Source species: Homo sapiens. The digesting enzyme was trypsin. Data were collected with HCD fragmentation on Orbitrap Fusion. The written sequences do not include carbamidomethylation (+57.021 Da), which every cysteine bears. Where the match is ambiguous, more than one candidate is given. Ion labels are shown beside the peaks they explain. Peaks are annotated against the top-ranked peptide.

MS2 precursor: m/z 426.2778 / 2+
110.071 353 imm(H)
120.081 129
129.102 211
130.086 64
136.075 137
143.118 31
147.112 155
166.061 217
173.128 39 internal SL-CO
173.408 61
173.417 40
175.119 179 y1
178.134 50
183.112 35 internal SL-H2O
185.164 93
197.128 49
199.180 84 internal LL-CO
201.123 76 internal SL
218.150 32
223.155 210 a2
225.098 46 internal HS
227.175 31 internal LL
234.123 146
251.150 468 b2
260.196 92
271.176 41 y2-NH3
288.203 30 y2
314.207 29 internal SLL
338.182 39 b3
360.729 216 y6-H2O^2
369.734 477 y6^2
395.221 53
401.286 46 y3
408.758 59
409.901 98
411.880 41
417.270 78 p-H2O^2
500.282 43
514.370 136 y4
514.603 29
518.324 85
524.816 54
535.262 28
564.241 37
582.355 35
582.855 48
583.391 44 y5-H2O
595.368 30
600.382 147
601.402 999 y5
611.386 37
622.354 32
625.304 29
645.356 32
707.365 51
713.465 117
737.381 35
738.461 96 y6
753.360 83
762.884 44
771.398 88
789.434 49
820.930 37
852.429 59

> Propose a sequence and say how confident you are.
{"LHSLLLR": 0.95}

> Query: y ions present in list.
y1, y2, y3, y4, y5 and y6.

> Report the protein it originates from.
Platelet-activating factor acetylhydrolase IB subunit alpha1 (PAFAH1B3, Q15102), residues 208 to 214 (shared; other genes: 1).

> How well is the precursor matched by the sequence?
Referenced to the computed m/z of 426.2767, the error is +2.6 ppm.

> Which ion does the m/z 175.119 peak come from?
The peak at m/z 175.119 is assigned to y1, which represents the last residue (R), charge 1+.